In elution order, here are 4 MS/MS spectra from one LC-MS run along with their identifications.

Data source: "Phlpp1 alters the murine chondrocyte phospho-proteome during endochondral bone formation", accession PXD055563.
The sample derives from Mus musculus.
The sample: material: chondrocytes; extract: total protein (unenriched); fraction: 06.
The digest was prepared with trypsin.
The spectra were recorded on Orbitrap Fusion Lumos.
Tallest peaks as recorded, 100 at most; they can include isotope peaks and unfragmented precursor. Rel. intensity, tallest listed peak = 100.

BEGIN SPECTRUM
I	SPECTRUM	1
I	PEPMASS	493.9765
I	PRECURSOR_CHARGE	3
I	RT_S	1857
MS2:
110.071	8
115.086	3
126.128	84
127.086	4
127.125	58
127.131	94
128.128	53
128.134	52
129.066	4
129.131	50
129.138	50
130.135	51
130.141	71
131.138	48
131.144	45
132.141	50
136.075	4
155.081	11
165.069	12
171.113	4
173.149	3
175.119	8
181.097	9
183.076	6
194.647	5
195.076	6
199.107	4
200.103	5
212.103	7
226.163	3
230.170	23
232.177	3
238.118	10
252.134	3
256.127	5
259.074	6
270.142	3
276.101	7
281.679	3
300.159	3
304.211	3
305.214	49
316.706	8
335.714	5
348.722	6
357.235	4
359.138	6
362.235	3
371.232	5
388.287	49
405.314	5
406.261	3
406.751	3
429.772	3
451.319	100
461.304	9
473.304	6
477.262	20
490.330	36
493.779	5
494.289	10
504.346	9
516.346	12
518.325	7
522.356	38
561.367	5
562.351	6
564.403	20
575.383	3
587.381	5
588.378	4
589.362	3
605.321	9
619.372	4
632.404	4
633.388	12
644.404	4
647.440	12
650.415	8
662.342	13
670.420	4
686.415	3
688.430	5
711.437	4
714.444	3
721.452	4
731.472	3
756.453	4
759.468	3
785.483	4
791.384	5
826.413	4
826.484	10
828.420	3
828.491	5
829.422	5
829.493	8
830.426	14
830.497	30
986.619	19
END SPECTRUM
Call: K[TMTpro]GPTAAQAK[TMTpro] (confidence 85%) or [TMTpro]-KGPTAAQAK[TMTpro] (confidence 10%)
The peaks do not settle the modification site.
Error: +0.7 ppm
Order not shown by the fragments: K1-G2
Peak assignments (first sequence):
451.32 → y1
226.16 → y1^2
522.36 → y2
650.42 → y3
721.45 → y4
490.33 → b2
587.38 → b3
688.43 → b4
759.47 → b5
830.50 → b6
504.35 → y2-H2O
632.40 → y3-H2O
633.39 → y3-NH3
473.30 → b2-NH3
670.42 → b4-H2O
335.71 → b4-H2O^2
371.23 → b5-H2O^2
406.75 → b6-H2O^2
405.31 → a1
731.47 → a5
238.12 → GPT-H2O internal
252.13 → PTA-H2O internal
256.13 → GPT internal
270.14 → PTA internal
305.21 → tag ion
126.13 → tag reporter
127.13 → tag reporter
127.13 → tag reporter
128.13 → tag reporter
128.13 → tag reporter
129.13 → tag reporter
129.14 → tag reporter
130.14 → tag reporter
130.14 → tag reporter
131.14 → tag reporter
131.14 → tag reporter
132.14 → tag reporter

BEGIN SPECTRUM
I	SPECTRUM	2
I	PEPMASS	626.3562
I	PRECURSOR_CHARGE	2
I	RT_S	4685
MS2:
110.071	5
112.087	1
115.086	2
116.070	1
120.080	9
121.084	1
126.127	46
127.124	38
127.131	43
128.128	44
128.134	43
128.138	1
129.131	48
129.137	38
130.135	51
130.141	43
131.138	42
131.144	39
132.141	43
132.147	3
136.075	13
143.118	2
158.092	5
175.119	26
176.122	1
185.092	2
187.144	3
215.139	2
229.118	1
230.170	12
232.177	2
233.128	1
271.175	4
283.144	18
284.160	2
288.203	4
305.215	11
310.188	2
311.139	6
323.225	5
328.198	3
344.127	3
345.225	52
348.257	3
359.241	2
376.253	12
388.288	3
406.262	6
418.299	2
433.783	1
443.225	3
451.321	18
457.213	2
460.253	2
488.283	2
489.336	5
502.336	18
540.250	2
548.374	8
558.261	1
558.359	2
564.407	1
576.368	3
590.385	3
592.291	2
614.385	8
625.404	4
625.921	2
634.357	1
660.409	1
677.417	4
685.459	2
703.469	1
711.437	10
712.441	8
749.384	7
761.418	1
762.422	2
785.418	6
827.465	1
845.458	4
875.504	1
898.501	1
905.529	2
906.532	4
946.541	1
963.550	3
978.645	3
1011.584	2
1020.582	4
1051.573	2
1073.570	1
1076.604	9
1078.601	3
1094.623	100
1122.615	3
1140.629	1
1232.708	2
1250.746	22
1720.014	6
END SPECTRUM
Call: [TMTpro]-TPMDLTIR at M+1 (confidence 90%)
Order not shown by the fragments: P2-M3, L5-T6
Peak assignments:
175.12 → y1
288.20 → y2
502.34 → y4
845.46 → y7
406.26 → b1
634.36 → b3
749.38 → b4
1076.60 → b7
158.09 → y1-NH3
271.18 → y2-NH3
112.09 → R-NH3 immonium
305.22 → tag ion
126.13 → tag reporter
127.12 → tag reporter
127.13 → tag reporter
128.13 → tag reporter
128.13 → tag reporter
128.14 → tag reporter
129.13 → tag reporter
129.14 → tag reporter
130.14 → tag reporter
130.14 → tag reporter
131.14 → tag reporter
131.14 → tag reporter
132.14 → tag reporter
132.15 → tag reporter
176.12 → y1+i

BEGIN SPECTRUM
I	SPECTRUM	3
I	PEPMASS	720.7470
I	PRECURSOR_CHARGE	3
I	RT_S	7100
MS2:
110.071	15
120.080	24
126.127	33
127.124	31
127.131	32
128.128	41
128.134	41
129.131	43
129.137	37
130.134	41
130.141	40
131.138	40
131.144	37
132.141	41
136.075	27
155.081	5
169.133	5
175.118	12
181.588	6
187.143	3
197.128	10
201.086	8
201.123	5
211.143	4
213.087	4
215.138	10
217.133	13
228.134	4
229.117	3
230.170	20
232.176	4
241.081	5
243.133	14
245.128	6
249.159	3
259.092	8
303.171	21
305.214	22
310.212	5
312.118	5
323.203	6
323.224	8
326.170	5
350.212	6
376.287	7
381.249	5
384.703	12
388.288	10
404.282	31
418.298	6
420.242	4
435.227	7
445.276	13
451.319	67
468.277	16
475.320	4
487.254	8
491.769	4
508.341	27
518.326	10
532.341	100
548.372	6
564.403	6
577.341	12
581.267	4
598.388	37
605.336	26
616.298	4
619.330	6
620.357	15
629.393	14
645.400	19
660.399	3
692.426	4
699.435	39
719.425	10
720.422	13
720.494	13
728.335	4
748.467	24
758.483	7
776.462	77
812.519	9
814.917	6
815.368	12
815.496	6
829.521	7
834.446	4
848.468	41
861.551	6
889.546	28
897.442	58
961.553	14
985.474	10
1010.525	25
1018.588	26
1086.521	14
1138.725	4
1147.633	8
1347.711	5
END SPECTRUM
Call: [TMTpro]-VQPFLEEAEITFK[TMTpro] at M+1 (confidence 99%)
Order not shown by the fragments: A8-E9
Peak assignments:
451.32 → y1
598.39 → y2
699.44 → y3
812.52 → y4
404.28 → b1
532.34 → b2
629.39 → b3
776.46 → b4
889.55 → b5
1018.59 → b6
1147.63 → b7
1347.71 → b9
376.29 → a1
748.47 → a4
861.55 → a5
487.25 → PFLE internal
616.30 → PFLEE internal
120.08 → F immonium
305.21 → tag ion
126.13 → tag reporter
127.12 → tag reporter
127.13 → tag reporter
128.13 → tag reporter
128.13 → tag reporter
129.13 → tag reporter
129.14 → tag reporter
130.13 → tag reporter
130.14 → tag reporter
131.14 → tag reporter
131.14 → tag reporter
132.14 → tag reporter

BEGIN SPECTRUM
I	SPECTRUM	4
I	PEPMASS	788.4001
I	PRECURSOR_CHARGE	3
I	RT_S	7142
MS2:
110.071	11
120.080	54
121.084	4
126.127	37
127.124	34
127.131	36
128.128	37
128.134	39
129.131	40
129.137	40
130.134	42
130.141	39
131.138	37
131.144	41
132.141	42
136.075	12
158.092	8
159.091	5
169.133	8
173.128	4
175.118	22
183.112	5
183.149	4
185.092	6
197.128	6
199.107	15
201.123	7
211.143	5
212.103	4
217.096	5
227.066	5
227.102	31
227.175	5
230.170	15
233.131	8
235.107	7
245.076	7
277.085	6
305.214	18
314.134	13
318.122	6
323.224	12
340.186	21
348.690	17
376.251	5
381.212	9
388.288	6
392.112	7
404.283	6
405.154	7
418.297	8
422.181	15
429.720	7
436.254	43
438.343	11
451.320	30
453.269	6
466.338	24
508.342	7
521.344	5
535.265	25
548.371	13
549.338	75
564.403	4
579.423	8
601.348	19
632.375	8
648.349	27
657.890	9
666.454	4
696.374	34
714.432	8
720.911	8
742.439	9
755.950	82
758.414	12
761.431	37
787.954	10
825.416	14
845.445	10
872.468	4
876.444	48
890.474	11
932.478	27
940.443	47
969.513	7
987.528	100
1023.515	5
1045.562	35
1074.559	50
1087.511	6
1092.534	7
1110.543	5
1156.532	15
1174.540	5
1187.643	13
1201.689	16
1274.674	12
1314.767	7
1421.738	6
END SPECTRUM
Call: [TMTpro]-MLM[Oxidation]EDFSLSPEIILSC[Carbamidomethyl]R at M+2 (confidence 99%)
Order not shown by the fragments: S15-C16
Peak assignments:
175.12 → y1
422.18 → y3
535.27 → y4
648.35 → y5
761.43 → y6
890.47 → y7
987.53 → y8
1074.56 → y9
1187.64 → y10
1274.67 → y11
1421.74 → y12
436.25 → b1
549.34 → b2
696.37 → b3
825.42 → b4
940.44 → b5
1087.51 → b6
1174.54 → b7
158.09 → y1-NH3
318.12 → y2-NH3
405.15 → y3-NH3
872.47 → y7-H2O
969.51 → y8-H2O
632.38 → b3-CH4SO
876.44 → b5-CH4SO
1023.52 → b6-CH4SO
1110.54 → b7-CH4SO
1156.53 → b7-H2O
521.34 → a2
173.13 → SL-CO internal
183.11 → SL-H2O internal
185.09 → SP internal
199.11 → PE-CO internal
201.12 → SL internal
217.10 → FS-H2O internal
227.07 → ED-H2O internal
227.10 → PE internal
227.18 → II internal
235.11 → FS internal
245.08 → ED internal
277.09 → M[Oxidation]E internal
314.13 → SPE internal
340.19 → PEI internal
392.11 → M[Oxidation]ED internal
453.27 → PEII internal
120.08 → F immonium
305.21 → tag ion
126.13 → tag reporter
127.12 → tag reporter
127.13 → tag reporter
128.13 → tag reporter
128.13 → tag reporter
129.13 → tag reporter
129.14 → tag reporter
130.13 → tag reporter
130.14 → tag reporter
131.14 → tag reporter
131.14 → tag reporter
132.14 → tag reporter
121.08 → F immonium+i